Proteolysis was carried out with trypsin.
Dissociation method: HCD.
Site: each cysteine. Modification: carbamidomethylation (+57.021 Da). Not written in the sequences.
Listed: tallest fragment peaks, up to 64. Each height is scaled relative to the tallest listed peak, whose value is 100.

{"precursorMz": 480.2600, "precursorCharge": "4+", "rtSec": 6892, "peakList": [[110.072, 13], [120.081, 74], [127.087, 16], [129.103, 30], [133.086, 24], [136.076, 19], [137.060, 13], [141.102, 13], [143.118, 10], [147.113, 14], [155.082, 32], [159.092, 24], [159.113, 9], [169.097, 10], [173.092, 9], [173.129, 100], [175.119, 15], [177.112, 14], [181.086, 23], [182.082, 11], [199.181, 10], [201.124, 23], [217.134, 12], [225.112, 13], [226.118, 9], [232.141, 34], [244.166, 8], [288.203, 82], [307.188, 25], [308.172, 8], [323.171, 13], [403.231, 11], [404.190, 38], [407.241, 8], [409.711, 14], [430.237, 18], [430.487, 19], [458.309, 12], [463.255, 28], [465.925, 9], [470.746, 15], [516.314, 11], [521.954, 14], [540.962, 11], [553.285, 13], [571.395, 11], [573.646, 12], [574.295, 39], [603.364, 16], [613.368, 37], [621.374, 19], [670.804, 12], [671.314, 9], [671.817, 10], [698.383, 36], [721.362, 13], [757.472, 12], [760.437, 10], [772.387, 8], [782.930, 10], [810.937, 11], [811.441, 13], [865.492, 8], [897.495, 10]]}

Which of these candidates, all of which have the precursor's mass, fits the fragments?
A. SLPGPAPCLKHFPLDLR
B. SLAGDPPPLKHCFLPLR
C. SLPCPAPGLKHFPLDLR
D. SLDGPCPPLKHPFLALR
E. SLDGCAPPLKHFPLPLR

Option: A; peptide: SLPGPAPCLKHFPLDLR. Matching b and y ions: 14 for A, 4 for B, 11 for C, 3 for D and 3 for E.

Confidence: good, 90%
Marked peaks: 110.072 (immonium H), 120.081 (immonium F), 127.087 (internal PG-CO), 141.102 (internal PA-CO), 155.082 (internal PG), 169.097 (internal PA), 173.129 (a2), 175.119 (y1), 201.124 (b2), 226.118 (internal GPA), 288.203 (y2), 307.188 (y5^2+), 323.171 (internal PGPA), 403.231 (y3), 430.237 (y15^4+), 430.487 (y15^4+ 13C), 465.925 (y11^3+), 516.314 (y4), 521.954 (y13^3+), 540.962 (y14^3+), 613.368 (y5), 698.383 (y11^2+), 760.437 (y6), 810.937 (y14^2+), 811.441 (y14^2+ 13C), 897.495 (y7)